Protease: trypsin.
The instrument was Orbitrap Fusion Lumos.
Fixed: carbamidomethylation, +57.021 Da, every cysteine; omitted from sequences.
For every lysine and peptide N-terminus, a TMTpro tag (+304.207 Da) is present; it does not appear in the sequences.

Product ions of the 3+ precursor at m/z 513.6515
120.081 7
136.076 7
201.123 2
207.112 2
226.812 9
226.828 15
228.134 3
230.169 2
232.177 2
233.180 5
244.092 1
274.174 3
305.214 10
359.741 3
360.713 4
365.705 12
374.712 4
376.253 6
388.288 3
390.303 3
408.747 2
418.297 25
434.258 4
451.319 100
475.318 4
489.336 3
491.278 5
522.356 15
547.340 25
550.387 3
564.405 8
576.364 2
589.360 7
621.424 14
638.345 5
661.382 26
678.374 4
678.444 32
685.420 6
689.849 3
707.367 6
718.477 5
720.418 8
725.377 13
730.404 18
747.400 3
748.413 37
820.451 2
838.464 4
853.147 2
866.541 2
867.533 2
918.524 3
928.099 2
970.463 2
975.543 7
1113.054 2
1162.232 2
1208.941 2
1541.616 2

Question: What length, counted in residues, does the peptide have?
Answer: 9 residues long.

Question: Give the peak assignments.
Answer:
451.32  y1
564.41  y2
621.42  y3
678.44  y4
418.30  b1
547.34  b2
661.38  b3
748.41  b4
918.52  b6
975.54  b7
730.40  b4-H2O
390.30  a1
720.42  a4
201.12  internal-SL
228.13  internal-LGG
244.09  internal-EN
305.21  cleaved tag

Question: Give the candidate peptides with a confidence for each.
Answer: LENSLGGIK
Confidence: high